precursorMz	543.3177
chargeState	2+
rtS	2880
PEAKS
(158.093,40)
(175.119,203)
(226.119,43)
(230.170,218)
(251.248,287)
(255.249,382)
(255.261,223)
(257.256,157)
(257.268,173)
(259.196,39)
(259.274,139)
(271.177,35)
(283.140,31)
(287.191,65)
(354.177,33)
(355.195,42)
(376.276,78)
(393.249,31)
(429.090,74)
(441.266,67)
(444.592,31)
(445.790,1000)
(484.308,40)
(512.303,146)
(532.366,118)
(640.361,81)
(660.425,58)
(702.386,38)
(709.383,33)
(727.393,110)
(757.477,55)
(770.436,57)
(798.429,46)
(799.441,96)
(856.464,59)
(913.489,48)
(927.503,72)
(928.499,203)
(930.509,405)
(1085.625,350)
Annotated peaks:
1085.625  precursor
230.170  whole tag
175.119  y1
512.303  b4
727.393  b6
799.441  y8
640.361  b5
441.266  b3
287.191  b1
770.436  a7
798.429  b7
158.093  y1-NH3
484.308  a4
259.196  a1
702.386  y7
271.177  y2-NH3
709.383  b6-H2O
Proposed peptide: (tmt)-GPGAQSALR
Confidence: 99%
Formula: C43[13C]4H81N14[15N]O14; Calculated mass: 1084.6192 Da; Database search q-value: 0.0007; Protein: Small ribosomal subunit protein uS11 (A0A3Q2DBU5); Taxon: Cyprinodon variegatus; Observed mass: 1084.621 Da

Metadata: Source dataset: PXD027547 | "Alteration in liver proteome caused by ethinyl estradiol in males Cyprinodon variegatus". Sample source (organism): Cyprinodon variegatus. The sample: run type: fraction series; material: liver; sex: male; TMT mix: 5 ethinyl estradiol 100 ng/L pools and 5 solvent control (DMSO) pools; time: 7 days exposure. Proteins were cut into peptides with trypsin. Measurements were performed with LTQ Orbitrap Elite as the instrument.